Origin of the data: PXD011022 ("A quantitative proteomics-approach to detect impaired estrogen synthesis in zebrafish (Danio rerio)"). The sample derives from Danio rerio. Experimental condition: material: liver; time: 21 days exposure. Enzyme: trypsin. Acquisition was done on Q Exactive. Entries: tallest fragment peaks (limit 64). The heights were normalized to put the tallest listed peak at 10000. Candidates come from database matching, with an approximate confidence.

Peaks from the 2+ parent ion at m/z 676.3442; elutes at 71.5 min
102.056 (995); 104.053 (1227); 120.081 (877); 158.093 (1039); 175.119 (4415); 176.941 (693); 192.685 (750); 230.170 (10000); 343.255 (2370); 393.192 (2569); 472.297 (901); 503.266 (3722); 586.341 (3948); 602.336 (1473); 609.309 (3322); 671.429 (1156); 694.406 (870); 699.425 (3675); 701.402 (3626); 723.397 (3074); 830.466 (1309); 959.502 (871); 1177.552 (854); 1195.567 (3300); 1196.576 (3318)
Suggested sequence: [+229.1629]-LENLMESMR 0.99
Theoretical neutral mass: 1350.6838 Da | Mass error: -7.4 ppm | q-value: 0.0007 | Protein's organism: Danio rerio | Residues whose order the peaks leave open: S7-M8
Assignments: whole tag at 230.170, y1 at 175.119, b3 at 586.341, b4 at 699.425, y3 at 393.192, b1 at 343.255, b5 at 830.466, M immonium at 104.053, a4 at 671.429, y1-NH3 at 158.093, E immonium at 102.056, b2 at 472.297, b6 at 959.502